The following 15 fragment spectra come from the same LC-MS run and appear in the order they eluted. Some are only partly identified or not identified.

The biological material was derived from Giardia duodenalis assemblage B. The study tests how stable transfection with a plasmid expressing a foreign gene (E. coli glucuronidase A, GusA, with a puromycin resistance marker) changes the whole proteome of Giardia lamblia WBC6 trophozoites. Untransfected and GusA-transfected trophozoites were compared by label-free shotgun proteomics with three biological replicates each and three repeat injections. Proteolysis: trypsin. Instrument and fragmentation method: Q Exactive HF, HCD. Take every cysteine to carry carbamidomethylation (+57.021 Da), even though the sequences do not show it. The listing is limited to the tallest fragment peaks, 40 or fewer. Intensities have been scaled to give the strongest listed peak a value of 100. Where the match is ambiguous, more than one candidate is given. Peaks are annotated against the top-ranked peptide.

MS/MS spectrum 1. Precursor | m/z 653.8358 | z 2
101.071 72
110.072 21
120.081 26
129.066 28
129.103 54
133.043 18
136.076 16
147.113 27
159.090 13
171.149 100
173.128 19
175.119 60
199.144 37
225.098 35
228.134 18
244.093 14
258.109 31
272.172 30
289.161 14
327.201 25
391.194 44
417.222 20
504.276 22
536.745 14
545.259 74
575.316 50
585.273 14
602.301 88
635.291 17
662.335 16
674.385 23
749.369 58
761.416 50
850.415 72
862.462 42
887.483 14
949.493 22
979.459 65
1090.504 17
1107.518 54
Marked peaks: Imm-Q at 101.071; Imm-F at 120.081; a2 at 171.149; y1 at 175.119; b2 at 199.144; internal VQ at 228.134; internal QE at 258.109; y2 at 289.161; b3 at 327.201; y3 at 417.222; y9-H2O++ at 545.259; y5-NH3 at 585.273; y5 at 602.301; y6 at 749.369; y7 at 850.415; y8 at 979.459; y9 at 1107.518
Sequence: VVQETFGQQNR at M+1
Confidence: firm, 99%
Intensity explained: 58%
Protein match: Enkurin domain-containing protein (QR46_3374, A0A132NRC0)

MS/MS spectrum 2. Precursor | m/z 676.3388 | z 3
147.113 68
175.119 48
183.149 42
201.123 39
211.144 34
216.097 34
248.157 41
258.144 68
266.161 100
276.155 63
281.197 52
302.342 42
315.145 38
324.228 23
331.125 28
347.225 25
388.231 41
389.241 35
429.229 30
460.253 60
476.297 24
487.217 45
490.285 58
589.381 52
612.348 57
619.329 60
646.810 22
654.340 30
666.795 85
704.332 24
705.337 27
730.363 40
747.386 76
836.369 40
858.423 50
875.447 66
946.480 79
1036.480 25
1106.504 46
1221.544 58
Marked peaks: y1 at 147.113; internal PI-CO at 183.149; internal LS at 201.123; internal PI at 211.144; internal SQ at 216.097; y2-H2O at 258.144; b2 at 266.161; y2 at 276.155; internal PIL at 324.228; internal SQD at 331.125; y3 at 389.241; b8++ at 460.253; b4 at 476.297; internal QQET at 487.217; y4 at 490.285; b5 at 589.381; y5 at 619.329; internal PILSQD at 654.340; y11-NH3++ at 666.795; y6-NH3 at 730.363; y6 at 747.386; y7-NH3 at 858.423; y7 at 875.447; y8 at 946.480; y9 at 1106.504; y10 at 1221.544
Sequence: HKPILSQDCAQQETIEK at M+2
Confidence: good, 95%
Intensity explained: 73%

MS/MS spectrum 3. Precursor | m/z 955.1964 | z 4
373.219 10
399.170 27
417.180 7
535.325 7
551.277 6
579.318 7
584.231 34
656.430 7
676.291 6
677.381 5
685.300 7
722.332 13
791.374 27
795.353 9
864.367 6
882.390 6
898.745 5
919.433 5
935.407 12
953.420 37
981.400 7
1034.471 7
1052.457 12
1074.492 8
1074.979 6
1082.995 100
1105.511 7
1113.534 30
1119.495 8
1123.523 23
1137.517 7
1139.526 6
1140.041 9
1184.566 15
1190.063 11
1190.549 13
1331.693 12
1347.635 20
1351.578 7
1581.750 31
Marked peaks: y3 at 373.219; internal PSMT at 417.180; b6 at 535.325; internal PPGLAD at 551.277; internal PEQND at 584.231; y19+++ at 722.332; y14++ at 791.374; y24+++ at 898.745; y18++ at 1034.471; y19-NH3++ at 1074.492; y19++ at 1082.995; b12-H2O at 1105.511; y10 at 1113.534; b12 at 1123.523; y20++ at 1139.526; y11 at 1184.566; y21++ at 1190.063; y12 at 1347.635; y14 at 1581.750
Sequence: VAPPGLADEDSAPSMTLPEQNDPHYAPYNTGAHPTR at M+1
Confidence: good, 90%
Intensity explained: 63%

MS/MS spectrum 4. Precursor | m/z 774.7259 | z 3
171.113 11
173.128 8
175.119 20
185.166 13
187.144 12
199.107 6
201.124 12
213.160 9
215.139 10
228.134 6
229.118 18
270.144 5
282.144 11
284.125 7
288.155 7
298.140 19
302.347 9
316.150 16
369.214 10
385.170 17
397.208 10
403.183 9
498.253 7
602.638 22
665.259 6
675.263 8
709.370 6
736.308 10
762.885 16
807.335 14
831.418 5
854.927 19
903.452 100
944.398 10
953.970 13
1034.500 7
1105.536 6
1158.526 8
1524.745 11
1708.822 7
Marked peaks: internal GL at 171.113; y1 at 175.119; internal LV-CO at 185.166; internal TL-CO at 187.144; internal TP at 199.107; a2 at 201.124; internal LV at 213.160; internal TL at 215.139; b2 at 229.118; internal PPS at 282.144; a3 at 288.155; b3-H2O at 298.140; b3 at 316.150; b4-H2O at 397.208; internal DSVT at 403.183; b5-H2O at 498.253; y6 at 665.259; y7 at 736.308; y15++ at 762.885; y8 at 807.335; y17++ at 854.927; y18++ at 903.452; y9 at 944.398; y19++ at 953.970; y11 at 1158.526; y15 at 1524.745; y17 at 1708.822
Sequence: IDSVTPPSPGLVTLHAAAGCSDR at M+1
Confidence: firm, 99%
Intensity explained: 77%

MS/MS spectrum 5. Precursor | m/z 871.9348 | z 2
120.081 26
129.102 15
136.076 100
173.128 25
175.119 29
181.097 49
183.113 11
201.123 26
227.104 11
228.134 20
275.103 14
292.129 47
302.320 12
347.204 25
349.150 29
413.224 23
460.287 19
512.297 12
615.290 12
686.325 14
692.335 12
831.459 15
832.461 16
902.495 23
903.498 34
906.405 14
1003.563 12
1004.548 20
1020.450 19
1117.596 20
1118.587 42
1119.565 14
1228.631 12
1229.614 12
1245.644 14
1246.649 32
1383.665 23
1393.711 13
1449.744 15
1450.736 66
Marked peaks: Imm-F at 120.081; Imm-Y at 136.076; y1 at 175.119; b2-NH3 at 275.103; b2 at 292.129; y3 at 347.204; b3 at 349.150; y4 at 460.287; y7 at 831.459; y7 isotope at 832.461; y8 at 902.495; y8 isotope at 903.498; y10 at 1117.596; y11-NH3 at 1228.631; y11 at 1245.644; y11 isotope at 1246.649; y13 at 1449.744; y13 isotope at 1450.736
Sequence: YQGFQNTAEEIITAR at M+2
Confidence: good, 95%
Intensity explained: 57%

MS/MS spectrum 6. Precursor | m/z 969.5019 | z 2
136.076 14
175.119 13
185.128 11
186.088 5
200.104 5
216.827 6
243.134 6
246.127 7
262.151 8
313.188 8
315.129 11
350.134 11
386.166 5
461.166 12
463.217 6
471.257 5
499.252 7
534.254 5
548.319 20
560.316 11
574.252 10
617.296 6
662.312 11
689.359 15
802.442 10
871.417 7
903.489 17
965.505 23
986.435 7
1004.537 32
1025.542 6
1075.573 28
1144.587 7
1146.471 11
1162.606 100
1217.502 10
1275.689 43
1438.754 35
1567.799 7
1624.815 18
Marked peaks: Imm-Y at 136.076; y1 at 175.119; b2 at 185.128; internal QG at 186.088; internal AQ at 200.104; internal IE at 243.134; y2 at 262.151; b3 at 313.188; internal QGE at 315.129; internal GEY at 350.134; internal AQGE at 386.166; internal GEYI at 463.217; a5 at 471.257; b5 at 499.252; y5 at 560.316; b6 at 662.312; y6 at 689.359; y7 at 802.442; y8 at 903.489; y9 at 1004.537; y10 at 1075.573; y11-H2O at 1144.587; y11 at 1162.606; y12 at 1275.689; y13 at 1438.754; y14 at 1567.799; y15 at 1624.815
Sequence: LAQGEYISATTIENAISR at M+1
Confidence: firm, 99%
Intensity explained: 78%

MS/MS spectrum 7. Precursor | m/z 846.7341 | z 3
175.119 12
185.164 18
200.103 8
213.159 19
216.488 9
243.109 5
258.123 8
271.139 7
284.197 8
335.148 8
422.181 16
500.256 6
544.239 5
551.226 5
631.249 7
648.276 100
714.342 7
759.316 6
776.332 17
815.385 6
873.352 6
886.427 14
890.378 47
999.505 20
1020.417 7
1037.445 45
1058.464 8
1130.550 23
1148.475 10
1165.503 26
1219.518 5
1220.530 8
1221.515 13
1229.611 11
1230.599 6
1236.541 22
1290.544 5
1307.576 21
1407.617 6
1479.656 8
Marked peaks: y1 at 175.119; internal AQ at 200.103; internal NQ at 243.109; internal AAQ at 271.139; y2 at 335.148; y3 at 422.181; b10++ at 500.256; b5 at 544.239; y4 at 551.226; y5-NH3 at 631.249; y5 at 648.276; b7 at 714.342; y6 at 776.332; b8 at 815.385; y7-NH3 at 873.352; b9 at 886.427; y7 at 890.378; b10 at 999.505; y8-NH3 at 1020.417; y8 at 1037.445; b11 at 1130.550; y9-NH3 at 1148.475; y9 at 1165.503; y10-NH3 at 1219.518; y10-NH3 isotope at 1220.530; b12 at 1229.611; y10 at 1236.541; y11-NH3 at 1290.544; y11 at 1307.576
Sequence: AKNDDGLTALMVAAQFNQPESCR at M+2
Confidence: firm, 99%
Intensity explained: 82%

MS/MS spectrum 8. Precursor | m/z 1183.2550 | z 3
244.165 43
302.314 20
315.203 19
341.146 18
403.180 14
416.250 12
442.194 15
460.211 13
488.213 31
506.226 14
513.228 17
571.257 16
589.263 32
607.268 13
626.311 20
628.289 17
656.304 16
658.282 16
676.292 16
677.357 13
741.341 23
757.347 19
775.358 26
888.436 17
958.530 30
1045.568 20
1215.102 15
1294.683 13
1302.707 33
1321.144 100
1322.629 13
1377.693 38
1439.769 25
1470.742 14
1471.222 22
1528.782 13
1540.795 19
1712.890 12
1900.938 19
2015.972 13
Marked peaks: y2 at 244.165; y3 at 315.203; b4 at 403.180; y4 at 416.250; b5-H2O at 442.194; b5 at 460.211; internal PDSNV at 513.228; b6-H2O at 589.263; b6 at 607.268; internal PDSNVI at 626.311; b7-H2O at 676.292; y6 at 677.357; b8-H2O at 775.358; b9-H2O at 888.436; y9 at 958.530; y10 at 1045.568; y24++ at 1215.102; y13 at 1302.707; y26++ at 1321.144; y27++ at 1377.693; y14 at 1439.769; y29++ at 1470.742; y15 at 1540.795; y17 at 1712.890; y19 at 1900.938; y20 at 2015.972
Sequence: TSVDGFSVLPDSNVIDSTTATHGSLSPLANFTAPK at M+1
Confidence: firm, 99%
Intensity explained: 71%

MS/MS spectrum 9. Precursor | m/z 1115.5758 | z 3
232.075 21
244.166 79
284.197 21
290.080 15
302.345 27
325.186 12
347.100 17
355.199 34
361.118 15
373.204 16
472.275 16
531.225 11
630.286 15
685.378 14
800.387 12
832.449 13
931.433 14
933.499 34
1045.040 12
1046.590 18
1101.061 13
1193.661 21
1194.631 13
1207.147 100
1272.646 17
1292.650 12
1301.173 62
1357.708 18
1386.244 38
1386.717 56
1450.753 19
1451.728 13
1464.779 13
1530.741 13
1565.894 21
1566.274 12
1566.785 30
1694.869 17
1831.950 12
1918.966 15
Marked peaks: internal AC at 232.075; y2 at 244.166; b3 at 284.197; internal CE at 290.080; internal PVQ at 325.186; internal CEG at 347.100; y3-H2O at 355.199; internal ACE at 361.118; y3 at 373.204; y4 at 472.275; b6 at 630.286; y6 at 685.378; b8 at 800.387; y7 at 832.449; b9 at 931.433; y8 at 933.499; y19++ at 1045.040; y9 at 1046.590; y10 at 1193.661; y22++ at 1207.147; y23++ at 1272.646; y24-NH3++ at 1292.650; y24++ at 1301.173; y25++ at 1357.708; y26++ at 1386.244; y27++ at 1450.753; y28++ at 1530.741; y29++ at 1566.274; y29++ isotope at 1566.785; y15 at 1694.869; y16 at 1831.950; y17 at 1918.966
Sequence: VLACEGLGMPVQGLSHETGTLFITFNVVEPK at M+1
Confidence: firm, 99%
Intensity explained: 82%

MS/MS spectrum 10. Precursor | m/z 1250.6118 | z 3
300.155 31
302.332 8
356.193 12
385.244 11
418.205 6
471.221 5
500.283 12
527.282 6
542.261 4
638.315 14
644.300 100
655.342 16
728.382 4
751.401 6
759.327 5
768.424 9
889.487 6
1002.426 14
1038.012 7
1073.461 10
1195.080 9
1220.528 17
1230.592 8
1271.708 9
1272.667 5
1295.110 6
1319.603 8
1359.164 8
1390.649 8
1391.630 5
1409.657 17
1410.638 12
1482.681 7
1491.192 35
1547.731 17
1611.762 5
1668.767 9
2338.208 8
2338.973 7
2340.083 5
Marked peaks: b3 at 300.155; internal INQ at 356.193; y3 at 418.205; internal DINQ at 471.221; b5 at 527.282; b6-NH3 at 638.315; y5 at 644.300; b6 at 655.342; b7-NH3 at 751.401; y6 at 759.327; b7 at 768.424; y8 at 1002.426; b17++ at 1038.012; y9 at 1073.461; y20++ at 1195.080; y10 at 1220.528; y21++ at 1230.592; y22++ at 1295.110; y11 at 1319.603; y23++ at 1359.164; y12 at 1390.649; y24++ at 1409.657; y25-NH3++ at 1482.681; y25++ at 1491.192; y26++ at 1547.731; y27++ at 1611.762; y28++ at 1668.767
Sequence: LADINQIYTQEAWQRPFGNIAVFAGWDPEQDR at M+1
Confidence: firm, 99%
Intensity explained: 80%

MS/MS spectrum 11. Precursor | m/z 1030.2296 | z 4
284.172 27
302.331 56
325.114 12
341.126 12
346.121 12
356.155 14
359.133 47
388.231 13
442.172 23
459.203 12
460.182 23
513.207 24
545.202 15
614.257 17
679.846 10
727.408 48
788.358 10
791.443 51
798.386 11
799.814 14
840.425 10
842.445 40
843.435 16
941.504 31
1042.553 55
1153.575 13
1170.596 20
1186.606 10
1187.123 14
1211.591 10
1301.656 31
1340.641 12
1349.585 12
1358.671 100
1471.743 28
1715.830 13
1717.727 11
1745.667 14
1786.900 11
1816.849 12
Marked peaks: y2 at 284.172; b3-H2O at 341.126; b3 at 359.133; b4-H2O at 442.172; b4 at 460.182; b5-H2O at 513.207; b6-H2O at 614.257; y13++ at 679.846; y7 at 727.408; y8 at 842.445; y9 at 941.504; y10 at 1042.553; y11-NH3 at 1153.575; y11 at 1170.596; y12 at 1301.656; y13-H2O at 1340.641; y13 at 1358.671; y14 at 1471.743; y16 at 1715.830; y17 at 1816.849
Sequence: DGWTATMSAATNNHCDIIDLLTDEIGMQTVDGTTALHK at M+1
Confidence: fair, 80%

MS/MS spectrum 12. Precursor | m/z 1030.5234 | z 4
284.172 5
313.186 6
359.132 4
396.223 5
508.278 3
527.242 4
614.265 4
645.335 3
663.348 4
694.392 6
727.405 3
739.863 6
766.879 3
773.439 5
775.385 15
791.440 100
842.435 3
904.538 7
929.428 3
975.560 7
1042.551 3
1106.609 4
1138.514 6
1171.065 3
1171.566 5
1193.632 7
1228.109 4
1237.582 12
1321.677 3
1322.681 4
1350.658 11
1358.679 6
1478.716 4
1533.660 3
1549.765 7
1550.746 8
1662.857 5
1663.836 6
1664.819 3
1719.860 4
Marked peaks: y2 at 284.172; internal LQA at 313.186; y7++ at 396.223; y4-H2O at 508.278; internal PSDVQ at 527.242; internal PPALEH at 645.335; y6 at 694.392; b12++ at 739.863; b13-NH3++ at 766.879; y7-H2O at 773.439; b13++ at 775.385; y7 at 791.440; y8 at 904.538; y9 at 975.560; y10 at 1106.609; b9 at 1138.514; y22++ at 1171.065; y22++ isotope at 1171.566; y11 at 1193.632; b10 at 1237.582; y12 at 1321.677; y12 isotope at 1322.681; b11 at 1350.658; b12 at 1478.716; b13 at 1549.765; b14 at 1662.857; y16 at 1719.860
Sequence: FSDFNLREEVLQAIISNGFESPSDVQSMAIPPALEHK at M+3
Confidence: fair, 65%
Not ruled out: FSDFNLREEVLQAIISN(+0.98)GFESPSDVQSMAIPPALEHK at M+2 (speculative, 20%)
The extra dalton could be deamidation or an isotope peak.

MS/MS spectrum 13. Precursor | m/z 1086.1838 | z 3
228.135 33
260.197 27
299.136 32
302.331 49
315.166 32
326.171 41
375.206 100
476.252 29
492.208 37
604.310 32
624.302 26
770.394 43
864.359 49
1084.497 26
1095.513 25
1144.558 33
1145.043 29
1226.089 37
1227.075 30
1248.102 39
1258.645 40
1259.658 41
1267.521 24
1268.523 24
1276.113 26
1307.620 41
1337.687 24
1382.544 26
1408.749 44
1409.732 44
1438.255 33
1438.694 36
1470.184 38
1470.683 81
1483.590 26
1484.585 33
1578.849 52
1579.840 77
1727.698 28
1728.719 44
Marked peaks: b3-H2O at 299.136; internal PDI at 326.171; y3 at 375.206; y4 at 476.252; b6-H2O at 624.302; y6 at 770.394; y19++ at 1144.558; y20++ at 1226.089; y21++ at 1307.620; y24++ at 1470.184; y24++ isotope at 1470.683
Sequence: TSQPDIYYVM(+15.99)EGPQLLDKFEDFFTPMK at M+1
Confidence: good, 90%
Intensity explained: 33%
Protein match: Protein disulfide isomerase PDI2 (QR46_2940, A0A132NSS0)

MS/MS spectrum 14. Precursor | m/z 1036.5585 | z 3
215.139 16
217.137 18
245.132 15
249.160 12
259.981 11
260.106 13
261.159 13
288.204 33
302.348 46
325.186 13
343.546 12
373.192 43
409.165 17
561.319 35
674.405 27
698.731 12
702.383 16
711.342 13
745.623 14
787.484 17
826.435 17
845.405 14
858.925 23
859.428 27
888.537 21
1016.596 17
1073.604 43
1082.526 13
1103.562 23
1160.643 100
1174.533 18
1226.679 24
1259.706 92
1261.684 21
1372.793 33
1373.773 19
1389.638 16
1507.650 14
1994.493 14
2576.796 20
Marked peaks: internal TL at 215.139; y2 at 288.204; b3-CH4SO at 325.186; y4 at 561.319; y5 at 674.405; y6 at 787.484; y7 at 888.537; y8 at 1016.596; y9 at 1073.604; y10 at 1160.643; y11 at 1259.706; y12 at 1372.793
Sequence: LM(+15.99)QLETENNTLTTNLIVSGQTILCLLR at M+3
Confidence: fair, 80%

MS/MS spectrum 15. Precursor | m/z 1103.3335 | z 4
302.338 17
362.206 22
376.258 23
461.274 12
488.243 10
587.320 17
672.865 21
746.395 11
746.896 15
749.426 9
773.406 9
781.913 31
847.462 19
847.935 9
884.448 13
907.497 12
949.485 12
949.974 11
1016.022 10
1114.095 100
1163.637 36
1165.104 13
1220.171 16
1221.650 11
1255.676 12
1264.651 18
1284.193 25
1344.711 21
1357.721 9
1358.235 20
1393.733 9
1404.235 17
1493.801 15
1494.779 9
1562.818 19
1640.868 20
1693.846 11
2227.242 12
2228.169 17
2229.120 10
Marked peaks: b3 at 362.206; b4 at 461.274; internal PVYGAV at 587.320; b12++ at 672.865; b13++ at 746.395; b13++ isotope at 746.896; y6 at 749.426; b14-NH3++ at 773.406; b14++ at 781.913; b7 at 847.462; y8 at 907.497; b17++ at 949.485; y18++ at 1016.022; y20++ at 1114.095; y21++ at 1163.637; y22++ at 1220.171; y23++ at 1255.676; y11 at 1264.651; y24++ at 1284.193; b12 at 1344.711; y25++ at 1357.721; y13 at 1493.801; b14 at 1562.818; y14 at 1640.868; b15 at 1693.846
Sequence: TFLVTERPTIADFAMFGALVPVYGAVFTKEEVSAFVNLTR at M+3
Confidence: good, 90%
Intensity explained: 71%